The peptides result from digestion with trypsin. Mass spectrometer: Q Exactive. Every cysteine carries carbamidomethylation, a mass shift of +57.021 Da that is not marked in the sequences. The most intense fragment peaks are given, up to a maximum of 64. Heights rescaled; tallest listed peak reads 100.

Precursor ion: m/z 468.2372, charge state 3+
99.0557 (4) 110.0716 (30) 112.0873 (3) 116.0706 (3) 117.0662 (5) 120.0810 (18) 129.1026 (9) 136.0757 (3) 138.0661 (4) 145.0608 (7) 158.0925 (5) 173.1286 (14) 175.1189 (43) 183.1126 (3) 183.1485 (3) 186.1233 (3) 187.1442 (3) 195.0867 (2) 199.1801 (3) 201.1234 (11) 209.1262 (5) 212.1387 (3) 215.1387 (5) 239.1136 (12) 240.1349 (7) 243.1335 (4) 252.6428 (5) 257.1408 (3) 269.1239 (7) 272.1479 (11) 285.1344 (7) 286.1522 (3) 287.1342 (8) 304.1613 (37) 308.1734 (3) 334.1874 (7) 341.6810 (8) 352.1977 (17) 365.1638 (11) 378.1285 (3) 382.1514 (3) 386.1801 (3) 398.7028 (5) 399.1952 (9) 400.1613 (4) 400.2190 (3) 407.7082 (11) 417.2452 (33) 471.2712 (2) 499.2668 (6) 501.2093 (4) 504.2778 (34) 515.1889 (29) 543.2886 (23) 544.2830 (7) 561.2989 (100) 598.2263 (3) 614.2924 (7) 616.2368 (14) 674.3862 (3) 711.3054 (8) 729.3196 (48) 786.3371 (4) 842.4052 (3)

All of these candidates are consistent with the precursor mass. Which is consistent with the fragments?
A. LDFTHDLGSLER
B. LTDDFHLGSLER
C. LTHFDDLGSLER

Option C. Series b and y, matched ions: 12 for A, 12 for B and 15 for C.

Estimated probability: 0.99
Assignments: 175.1189 [y1], 304.1613 [y2], 417.2452 [y3], 209.1262 [y3^2], 504.2778 [y4], 252.6428 [y4^2], 561.2989 [y5], 674.3862 [y6], 215.1387 [b2], 352.1977 [b3], 499.2668 [b4], 614.2924 [b5], 729.3196 [b6], 365.1638 [b6^2], 842.4052 [b7], 158.0925 [y1-17], 286.1522 [y2-18], 287.1342 [y2-17], 400.2190 [y3-17], 543.2886 [y5-18], 272.1479 [y5-18^2], 334.1874 [b3-18], 711.3054 [b6-18], 187.1442 [a2], 471.2712 [a4], 117.0662 [int GS-28], 145.0608 [int GS], 173.1286 [int SL-28], 183.1126 [int SL-18], 201.1234 [int SL], 239.1136 [int TH], 243.1335 [int LE], 257.1408 [int HF-28], 285.1344 [int HF], 378.1285 [int FDD], 386.1801 [int THF], 400.1613 [int HFD], 501.2093 [int THFD], 515.1889 [int HFDD], 110.0716 [Imm-H], 112.0873 [Imm-R-17], 120.0810 [Imm-F]